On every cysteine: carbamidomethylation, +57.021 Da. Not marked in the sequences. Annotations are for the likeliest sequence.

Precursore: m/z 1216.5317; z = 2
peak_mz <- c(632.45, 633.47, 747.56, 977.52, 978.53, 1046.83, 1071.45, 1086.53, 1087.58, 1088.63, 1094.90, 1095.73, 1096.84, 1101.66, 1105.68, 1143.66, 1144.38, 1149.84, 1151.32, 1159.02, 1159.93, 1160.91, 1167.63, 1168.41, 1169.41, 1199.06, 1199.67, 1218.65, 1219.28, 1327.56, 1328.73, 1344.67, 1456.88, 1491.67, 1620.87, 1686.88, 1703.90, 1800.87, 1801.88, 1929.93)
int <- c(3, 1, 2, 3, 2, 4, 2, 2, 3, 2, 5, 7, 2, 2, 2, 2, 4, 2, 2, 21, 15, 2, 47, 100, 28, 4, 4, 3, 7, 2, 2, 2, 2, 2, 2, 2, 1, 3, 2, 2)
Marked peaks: 632.45 (y5), 747.56 (y6 +D), 977.52 (y8 +TE), 1105.68 (y9 +Q), 1095.73 (y17 2+), 1071.45 (b8), 1199.67 (b9 +Q), 1800.87 (b14), 1929.93 (b15 +E), 1087.58 (y9-H2O), 1344.67 (y11-NH3), 1046.83 (y17-H3PO4 2+), 1101.66 (b9-H3PO4), 1094.90 (b18-H3PO4 2+), 1167.63 (precursor-H3PO4 2+), 978.53 (y8 iso1), 1801.88 (b14 iso1)
Suggested sequence: IEKFQS[Phospho]EEQQQTEDELQDK 99%
PTMs: phosphorylation on S6
Theoretical neutral mass: 2431.0428 Da
Matched intensity: 31%
Measured neutral mass: 2431.049 Da
Stretches of unproven order: I1-E2, K3-E8, T12-E13, L16-K19

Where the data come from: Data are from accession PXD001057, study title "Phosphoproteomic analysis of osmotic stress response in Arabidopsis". The biological source of the sample is Arabidopsis thaliana. The study identifies Arabidopsis proteins whose phosphorylation changes quickly after hyperosmotic stress (5 min of 0.3 M mannitol). Discovery runs used reciprocal 15N metabolic labeling, each run mixing a treated and a control sample. SCX fractions of the soluble fraction were TiO2-enriched and analysed on an LTQ Orbitrap; targeted SRM validation was done separately. The sample: strain: Columbia-0; genotype: wild type; time: 10 d growth, 5 min treatment; medium: modified Murashige and Skoog liquid medium with 1% sucrose; extract: soluble fraction, phosphopeptides enriched by TiO2; fraction: SCX fraction 8. Data were collected on LTQ Orbitrap. Fragment m/z values are accurate only to about 0.5.